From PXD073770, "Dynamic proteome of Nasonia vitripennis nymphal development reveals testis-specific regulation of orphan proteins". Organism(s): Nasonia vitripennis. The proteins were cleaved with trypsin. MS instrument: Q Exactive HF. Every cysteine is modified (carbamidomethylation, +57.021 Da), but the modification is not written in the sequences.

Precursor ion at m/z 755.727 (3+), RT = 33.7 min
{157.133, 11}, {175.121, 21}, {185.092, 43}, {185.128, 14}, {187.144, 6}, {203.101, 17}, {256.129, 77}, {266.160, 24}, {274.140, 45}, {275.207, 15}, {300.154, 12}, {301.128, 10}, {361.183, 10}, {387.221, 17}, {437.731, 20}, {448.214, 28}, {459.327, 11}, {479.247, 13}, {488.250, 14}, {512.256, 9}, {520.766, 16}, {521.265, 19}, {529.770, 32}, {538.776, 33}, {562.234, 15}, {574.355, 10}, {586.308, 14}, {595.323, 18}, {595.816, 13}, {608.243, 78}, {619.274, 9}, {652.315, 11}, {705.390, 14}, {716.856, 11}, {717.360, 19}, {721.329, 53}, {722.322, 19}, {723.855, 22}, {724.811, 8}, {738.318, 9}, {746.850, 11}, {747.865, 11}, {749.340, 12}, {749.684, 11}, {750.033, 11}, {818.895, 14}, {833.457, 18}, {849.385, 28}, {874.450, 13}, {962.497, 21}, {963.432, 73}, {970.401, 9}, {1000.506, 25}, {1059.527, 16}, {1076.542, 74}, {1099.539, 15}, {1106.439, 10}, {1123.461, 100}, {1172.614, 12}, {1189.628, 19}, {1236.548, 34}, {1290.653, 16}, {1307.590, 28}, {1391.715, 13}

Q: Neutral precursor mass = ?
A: M = (m/z − 1.00728) × 3 = 2264.159 Da.

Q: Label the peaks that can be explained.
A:
ion	m/z
y2 +KK	275.207
y4 +AL	459.327
y5 +D	574.355
y6 +M	705.390
y7 +Q	833.457
y8 +E	962.497
y11 +TIN	1290.653
y12 +T	1391.715
y17^2	1000.506
b2 +HK	266.160
b7	874.450
b7^2	437.731
b8^2 +T	488.250
b9 +T	1076.542
b9^2	538.776
b10 +I	1189.628
b10^2	595.323
b12^2 +NE	716.856
b8-H2O^2	479.247
b9-NH3	1059.527
b9-H2O^2	529.770
b10-NH3	1172.614
b10-H2O^2	586.308
int DAL	300.154

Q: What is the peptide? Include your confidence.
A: HKHTQELTTINEQMDALKK [very high]

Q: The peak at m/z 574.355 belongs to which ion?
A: The identity of the m/z 574.355 peak is y5: the last 5 residues (DALKK), charge 1+.

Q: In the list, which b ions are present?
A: b2, b7, b8, b9, b10 and b12.